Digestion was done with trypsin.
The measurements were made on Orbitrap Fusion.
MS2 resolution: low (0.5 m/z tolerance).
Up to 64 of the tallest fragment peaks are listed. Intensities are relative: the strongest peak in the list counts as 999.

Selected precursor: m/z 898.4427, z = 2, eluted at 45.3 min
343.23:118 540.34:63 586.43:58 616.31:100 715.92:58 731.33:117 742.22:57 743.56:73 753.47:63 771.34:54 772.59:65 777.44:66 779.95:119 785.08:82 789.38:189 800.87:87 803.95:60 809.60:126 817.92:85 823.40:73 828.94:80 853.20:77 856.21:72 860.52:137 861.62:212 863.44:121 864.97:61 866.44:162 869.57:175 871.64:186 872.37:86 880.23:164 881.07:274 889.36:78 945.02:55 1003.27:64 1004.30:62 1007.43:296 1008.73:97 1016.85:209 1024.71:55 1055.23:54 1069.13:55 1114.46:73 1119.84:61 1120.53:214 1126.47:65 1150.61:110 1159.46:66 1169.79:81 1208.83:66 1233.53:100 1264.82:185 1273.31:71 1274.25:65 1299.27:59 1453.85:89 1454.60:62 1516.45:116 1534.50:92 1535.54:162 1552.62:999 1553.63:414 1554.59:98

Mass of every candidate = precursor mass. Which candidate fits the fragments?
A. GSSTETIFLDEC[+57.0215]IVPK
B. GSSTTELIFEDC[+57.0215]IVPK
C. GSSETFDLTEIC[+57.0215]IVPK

GSSTTELIFEDC[+57.0215]IVPK, labeled B. Matches among the b and y ions: 9 for A, 11 for B and 5 for C.

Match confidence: 99%
Assignments: 1552.62 [b(14)], 1553.63 [b(14) iso1], 1007.43 [y(8)], 1120.53 [y(9)], 789.38 [b(8)], 860.52 [y(7)], 343.23 [y(3)], 731.33 [y(6)], 616.31 [y(5)], 1233.53 [y(10)], 889.36 [p-18(2+)], 771.34 [b(8)-18]